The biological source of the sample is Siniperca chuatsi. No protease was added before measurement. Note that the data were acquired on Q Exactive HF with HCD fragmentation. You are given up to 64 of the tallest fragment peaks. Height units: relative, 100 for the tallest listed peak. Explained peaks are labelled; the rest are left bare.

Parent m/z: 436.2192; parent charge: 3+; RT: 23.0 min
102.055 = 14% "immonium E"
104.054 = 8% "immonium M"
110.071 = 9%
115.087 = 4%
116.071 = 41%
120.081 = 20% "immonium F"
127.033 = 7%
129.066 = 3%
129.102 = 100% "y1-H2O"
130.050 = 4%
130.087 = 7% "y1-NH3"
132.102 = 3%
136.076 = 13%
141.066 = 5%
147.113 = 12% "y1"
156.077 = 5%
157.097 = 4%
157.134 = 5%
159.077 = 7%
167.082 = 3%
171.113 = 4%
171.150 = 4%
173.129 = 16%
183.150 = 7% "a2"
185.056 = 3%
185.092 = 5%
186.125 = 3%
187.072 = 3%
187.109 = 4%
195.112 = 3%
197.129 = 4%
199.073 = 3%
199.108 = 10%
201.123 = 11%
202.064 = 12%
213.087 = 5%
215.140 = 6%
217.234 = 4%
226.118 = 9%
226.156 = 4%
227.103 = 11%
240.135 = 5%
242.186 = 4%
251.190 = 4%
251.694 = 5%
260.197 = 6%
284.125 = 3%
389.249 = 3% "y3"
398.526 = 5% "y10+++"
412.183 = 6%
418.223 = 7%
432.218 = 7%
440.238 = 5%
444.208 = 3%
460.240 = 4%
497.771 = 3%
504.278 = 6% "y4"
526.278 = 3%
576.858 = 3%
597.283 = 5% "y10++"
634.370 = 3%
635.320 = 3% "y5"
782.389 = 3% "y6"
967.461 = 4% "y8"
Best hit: IPEGQFMDNKK (0.99)
Modifications: none; Formula: C57H91N15O18S; Matched intensity: 39%; Cleavages seen: 7 of 10; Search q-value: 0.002; Observed mass: 1305.636 Da